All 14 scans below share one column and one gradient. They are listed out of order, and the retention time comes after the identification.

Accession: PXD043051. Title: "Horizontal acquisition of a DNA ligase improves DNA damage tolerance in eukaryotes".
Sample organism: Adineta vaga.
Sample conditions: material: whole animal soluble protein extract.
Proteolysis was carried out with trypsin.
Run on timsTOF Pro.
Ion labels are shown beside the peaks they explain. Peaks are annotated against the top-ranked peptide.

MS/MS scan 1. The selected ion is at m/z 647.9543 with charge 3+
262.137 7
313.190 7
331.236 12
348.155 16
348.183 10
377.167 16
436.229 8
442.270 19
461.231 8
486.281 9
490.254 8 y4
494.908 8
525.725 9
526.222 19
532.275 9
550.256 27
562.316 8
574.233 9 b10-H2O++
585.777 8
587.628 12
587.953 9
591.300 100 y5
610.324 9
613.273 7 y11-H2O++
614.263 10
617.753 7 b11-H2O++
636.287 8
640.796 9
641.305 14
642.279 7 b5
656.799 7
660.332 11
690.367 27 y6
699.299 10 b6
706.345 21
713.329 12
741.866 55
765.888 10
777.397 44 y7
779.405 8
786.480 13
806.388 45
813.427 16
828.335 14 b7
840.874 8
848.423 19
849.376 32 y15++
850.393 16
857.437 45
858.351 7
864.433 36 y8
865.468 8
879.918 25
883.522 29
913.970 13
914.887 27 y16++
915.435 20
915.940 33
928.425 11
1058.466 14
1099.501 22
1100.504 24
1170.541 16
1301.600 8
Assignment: LMEMHGESYSSVTVDEK, confident
RT: 53.1 min

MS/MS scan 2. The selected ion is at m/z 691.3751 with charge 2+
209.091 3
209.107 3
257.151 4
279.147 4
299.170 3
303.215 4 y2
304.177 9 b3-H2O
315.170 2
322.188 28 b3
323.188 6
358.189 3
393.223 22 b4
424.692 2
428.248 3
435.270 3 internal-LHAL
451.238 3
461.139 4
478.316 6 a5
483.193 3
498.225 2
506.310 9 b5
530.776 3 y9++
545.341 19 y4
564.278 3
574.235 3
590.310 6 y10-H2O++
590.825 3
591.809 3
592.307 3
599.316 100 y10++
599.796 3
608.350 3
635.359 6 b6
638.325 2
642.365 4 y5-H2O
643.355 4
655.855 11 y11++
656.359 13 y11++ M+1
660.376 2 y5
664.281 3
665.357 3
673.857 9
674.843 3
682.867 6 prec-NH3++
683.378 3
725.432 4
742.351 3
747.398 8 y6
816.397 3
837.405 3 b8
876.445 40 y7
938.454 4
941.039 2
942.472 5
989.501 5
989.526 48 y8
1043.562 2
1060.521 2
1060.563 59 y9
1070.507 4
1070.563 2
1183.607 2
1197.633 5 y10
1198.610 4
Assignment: ALHALESDELKR, confident
RT: 20.6 min

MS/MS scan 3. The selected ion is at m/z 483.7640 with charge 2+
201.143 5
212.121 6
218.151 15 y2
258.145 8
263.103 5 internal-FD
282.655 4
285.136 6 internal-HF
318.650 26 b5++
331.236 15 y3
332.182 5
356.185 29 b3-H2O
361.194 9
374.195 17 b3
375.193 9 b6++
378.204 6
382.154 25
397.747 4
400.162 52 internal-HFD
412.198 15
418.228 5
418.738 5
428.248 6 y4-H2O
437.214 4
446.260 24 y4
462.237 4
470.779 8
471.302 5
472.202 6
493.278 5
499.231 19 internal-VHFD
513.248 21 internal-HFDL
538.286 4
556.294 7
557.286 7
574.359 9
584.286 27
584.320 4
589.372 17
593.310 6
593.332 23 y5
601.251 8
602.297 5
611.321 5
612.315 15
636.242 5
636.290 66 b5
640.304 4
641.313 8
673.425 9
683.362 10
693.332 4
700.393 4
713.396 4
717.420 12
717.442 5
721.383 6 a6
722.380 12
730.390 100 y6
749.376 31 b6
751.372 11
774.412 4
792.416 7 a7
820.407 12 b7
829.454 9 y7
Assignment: HVHFDLAK, confident
RT: 13.9 min

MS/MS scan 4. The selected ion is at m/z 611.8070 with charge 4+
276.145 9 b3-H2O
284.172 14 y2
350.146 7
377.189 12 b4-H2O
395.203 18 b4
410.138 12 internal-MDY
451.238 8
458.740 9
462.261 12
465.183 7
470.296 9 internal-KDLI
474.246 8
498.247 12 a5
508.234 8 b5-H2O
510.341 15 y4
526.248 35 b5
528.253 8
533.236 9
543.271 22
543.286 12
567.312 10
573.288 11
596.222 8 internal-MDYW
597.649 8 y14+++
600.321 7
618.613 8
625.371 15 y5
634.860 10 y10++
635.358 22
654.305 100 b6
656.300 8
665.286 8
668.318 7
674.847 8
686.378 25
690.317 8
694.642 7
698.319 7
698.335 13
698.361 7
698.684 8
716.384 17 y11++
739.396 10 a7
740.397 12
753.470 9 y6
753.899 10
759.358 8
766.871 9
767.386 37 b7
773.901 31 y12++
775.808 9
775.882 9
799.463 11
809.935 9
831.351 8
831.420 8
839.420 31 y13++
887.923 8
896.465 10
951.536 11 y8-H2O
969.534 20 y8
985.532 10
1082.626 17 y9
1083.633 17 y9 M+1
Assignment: HVGTMQLMDYWLTDKDLIHK, confident
RT: 71.2 min

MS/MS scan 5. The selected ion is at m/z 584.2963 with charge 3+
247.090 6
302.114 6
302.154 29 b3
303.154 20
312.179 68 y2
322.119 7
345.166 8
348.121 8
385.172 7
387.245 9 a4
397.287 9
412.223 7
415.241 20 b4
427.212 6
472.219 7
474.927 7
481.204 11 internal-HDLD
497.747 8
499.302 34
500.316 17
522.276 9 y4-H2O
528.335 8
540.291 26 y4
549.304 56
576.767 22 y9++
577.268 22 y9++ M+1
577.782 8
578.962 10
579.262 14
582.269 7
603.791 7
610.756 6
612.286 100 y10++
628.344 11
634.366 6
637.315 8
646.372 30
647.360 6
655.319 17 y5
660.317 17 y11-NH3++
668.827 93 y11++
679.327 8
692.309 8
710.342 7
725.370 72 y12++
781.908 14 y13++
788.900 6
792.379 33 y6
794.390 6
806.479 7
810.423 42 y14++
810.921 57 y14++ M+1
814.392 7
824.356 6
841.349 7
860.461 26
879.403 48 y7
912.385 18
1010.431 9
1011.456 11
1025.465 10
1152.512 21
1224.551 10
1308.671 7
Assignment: MGLLIAC(+57.02)LSHDLDHR, confident
RT: 63.3 min

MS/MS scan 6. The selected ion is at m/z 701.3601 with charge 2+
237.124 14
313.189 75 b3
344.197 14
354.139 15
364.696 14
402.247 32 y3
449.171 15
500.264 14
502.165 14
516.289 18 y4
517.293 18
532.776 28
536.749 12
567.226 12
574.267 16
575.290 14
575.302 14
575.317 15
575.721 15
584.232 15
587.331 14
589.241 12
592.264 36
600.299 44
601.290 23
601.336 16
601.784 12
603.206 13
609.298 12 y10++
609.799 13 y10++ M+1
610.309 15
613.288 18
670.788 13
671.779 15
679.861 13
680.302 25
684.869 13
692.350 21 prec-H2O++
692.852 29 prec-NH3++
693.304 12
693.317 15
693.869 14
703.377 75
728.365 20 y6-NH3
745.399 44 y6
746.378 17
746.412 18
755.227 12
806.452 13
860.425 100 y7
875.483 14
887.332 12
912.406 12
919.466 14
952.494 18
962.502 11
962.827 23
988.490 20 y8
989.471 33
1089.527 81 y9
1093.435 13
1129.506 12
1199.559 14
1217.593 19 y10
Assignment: AIQTQDQTNLNR, confident
RT: 16.6 min

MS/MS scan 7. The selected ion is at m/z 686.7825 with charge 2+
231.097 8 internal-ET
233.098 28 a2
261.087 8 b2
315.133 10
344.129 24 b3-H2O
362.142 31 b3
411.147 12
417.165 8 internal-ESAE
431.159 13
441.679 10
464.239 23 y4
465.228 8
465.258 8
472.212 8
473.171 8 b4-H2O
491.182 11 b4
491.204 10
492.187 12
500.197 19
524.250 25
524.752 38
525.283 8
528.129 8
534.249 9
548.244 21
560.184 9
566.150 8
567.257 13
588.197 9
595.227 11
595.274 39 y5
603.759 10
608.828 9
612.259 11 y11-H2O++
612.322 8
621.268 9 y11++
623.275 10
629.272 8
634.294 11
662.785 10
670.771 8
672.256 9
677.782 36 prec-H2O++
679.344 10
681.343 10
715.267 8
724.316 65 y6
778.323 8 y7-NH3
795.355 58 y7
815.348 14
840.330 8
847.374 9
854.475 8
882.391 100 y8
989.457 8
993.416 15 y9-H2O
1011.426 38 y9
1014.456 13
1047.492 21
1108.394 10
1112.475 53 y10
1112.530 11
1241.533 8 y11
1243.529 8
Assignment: METESAEMSETK, confident
RT: 16.8 min

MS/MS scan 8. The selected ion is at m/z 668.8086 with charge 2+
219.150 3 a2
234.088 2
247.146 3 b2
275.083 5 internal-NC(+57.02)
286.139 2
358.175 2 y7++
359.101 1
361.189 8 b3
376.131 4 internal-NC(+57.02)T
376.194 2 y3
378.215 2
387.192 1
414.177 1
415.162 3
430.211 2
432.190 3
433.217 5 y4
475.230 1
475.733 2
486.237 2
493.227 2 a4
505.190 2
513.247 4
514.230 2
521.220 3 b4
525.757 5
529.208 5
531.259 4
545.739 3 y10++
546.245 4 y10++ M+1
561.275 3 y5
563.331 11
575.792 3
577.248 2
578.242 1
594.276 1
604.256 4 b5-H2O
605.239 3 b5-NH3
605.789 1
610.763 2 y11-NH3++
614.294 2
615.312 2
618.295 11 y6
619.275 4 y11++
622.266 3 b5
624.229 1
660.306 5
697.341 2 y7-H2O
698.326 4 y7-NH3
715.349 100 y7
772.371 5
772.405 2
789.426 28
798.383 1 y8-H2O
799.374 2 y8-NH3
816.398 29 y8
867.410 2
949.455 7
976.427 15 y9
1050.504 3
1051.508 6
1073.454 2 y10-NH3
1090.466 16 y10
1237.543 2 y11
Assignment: VFNC(+57.02)TPGQGNSR, confident
RT: 14.5 min

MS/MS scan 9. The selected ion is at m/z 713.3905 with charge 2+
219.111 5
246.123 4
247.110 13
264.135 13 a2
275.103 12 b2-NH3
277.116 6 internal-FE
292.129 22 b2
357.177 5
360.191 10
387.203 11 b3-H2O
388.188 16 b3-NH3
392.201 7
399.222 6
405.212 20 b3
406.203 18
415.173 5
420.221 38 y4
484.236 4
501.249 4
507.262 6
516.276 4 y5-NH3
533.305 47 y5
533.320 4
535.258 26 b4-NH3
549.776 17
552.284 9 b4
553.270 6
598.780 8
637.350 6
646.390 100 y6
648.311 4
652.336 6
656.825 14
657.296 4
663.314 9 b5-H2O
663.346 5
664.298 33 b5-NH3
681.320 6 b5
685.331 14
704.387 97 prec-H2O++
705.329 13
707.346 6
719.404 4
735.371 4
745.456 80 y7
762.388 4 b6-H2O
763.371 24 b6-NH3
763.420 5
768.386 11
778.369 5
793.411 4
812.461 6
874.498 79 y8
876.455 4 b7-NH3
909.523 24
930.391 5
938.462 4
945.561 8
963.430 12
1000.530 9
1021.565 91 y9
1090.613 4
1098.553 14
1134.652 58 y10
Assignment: QYLFEVLIGSTR, confident
RT: 83.4 min

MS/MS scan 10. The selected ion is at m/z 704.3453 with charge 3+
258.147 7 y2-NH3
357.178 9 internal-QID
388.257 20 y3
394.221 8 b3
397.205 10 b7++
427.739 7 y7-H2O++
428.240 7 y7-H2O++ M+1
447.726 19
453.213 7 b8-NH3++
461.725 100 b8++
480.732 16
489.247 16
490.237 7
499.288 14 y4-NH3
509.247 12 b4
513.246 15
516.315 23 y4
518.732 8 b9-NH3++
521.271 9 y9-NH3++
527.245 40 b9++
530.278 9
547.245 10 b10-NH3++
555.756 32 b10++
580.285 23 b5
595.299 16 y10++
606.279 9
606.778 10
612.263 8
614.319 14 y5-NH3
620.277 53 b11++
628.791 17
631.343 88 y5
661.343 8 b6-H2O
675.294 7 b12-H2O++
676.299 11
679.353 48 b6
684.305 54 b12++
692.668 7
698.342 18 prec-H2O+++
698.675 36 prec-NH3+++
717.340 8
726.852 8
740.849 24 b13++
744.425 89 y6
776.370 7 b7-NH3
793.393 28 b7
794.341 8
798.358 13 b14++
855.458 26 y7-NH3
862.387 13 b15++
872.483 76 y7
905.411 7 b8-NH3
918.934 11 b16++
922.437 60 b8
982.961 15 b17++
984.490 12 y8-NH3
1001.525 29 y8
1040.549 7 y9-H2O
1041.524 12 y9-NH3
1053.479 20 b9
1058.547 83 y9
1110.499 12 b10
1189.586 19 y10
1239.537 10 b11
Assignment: KHQDAVNEMGEQIDQLQK, confident
RT: 37.6 min

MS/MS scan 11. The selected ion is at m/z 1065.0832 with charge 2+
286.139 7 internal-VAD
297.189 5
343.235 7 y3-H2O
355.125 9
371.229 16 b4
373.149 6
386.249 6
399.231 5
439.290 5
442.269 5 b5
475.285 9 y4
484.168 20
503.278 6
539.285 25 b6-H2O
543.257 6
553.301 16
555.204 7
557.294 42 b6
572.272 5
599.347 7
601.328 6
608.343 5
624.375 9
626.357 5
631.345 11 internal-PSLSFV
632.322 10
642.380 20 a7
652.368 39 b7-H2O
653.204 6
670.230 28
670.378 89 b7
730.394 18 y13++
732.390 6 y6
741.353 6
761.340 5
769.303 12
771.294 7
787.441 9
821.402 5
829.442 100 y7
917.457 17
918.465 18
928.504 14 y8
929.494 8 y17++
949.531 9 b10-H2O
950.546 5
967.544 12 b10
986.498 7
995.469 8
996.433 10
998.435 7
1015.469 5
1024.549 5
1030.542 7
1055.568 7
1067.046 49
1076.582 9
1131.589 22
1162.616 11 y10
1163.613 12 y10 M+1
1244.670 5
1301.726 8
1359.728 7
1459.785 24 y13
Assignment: GTIVADLPSLSFVPQENITK, confident
RT: 85.0 min

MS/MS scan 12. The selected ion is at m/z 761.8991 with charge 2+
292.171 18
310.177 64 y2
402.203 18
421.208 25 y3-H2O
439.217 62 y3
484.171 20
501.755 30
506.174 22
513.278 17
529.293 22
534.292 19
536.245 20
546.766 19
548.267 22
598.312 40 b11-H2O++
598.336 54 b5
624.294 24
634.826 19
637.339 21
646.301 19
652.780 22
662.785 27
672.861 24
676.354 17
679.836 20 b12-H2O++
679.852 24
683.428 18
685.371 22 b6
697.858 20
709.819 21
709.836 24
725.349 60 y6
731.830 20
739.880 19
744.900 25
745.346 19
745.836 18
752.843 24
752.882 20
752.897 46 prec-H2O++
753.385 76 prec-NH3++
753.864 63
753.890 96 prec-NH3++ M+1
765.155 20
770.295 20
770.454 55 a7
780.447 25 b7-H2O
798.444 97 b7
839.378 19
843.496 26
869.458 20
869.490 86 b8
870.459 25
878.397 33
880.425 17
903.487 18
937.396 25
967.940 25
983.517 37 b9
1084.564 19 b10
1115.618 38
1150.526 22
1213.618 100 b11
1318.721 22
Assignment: REQLASLANTEYK, confident
RT: 28.8 min

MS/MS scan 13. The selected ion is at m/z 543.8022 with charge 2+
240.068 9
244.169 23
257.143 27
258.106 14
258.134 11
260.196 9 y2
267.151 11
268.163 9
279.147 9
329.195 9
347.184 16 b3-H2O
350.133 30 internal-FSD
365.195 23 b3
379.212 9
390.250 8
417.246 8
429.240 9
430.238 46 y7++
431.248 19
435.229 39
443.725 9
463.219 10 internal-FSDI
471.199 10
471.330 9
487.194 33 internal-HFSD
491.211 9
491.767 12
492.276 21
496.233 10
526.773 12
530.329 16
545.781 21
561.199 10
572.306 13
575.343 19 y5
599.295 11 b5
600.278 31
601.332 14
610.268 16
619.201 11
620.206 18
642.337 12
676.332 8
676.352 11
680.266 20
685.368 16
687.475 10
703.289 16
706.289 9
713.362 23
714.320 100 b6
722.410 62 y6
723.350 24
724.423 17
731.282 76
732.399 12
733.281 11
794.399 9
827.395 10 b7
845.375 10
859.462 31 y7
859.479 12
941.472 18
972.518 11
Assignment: NIHFSDIIK, confident
RT: 42.6 min

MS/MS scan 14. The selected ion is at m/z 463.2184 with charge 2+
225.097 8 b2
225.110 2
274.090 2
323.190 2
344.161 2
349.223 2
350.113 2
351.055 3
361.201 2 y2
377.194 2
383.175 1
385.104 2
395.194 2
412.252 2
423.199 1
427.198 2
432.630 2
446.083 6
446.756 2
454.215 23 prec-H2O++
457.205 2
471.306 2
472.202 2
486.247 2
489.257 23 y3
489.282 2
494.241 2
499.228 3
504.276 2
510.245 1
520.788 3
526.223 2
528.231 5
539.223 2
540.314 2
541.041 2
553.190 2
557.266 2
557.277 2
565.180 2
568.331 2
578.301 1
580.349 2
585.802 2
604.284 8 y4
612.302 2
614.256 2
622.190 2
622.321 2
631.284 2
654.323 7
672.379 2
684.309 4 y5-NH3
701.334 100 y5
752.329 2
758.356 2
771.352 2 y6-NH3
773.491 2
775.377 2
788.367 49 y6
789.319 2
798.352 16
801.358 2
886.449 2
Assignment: HSPDQWR, confident
RT: 4.5 min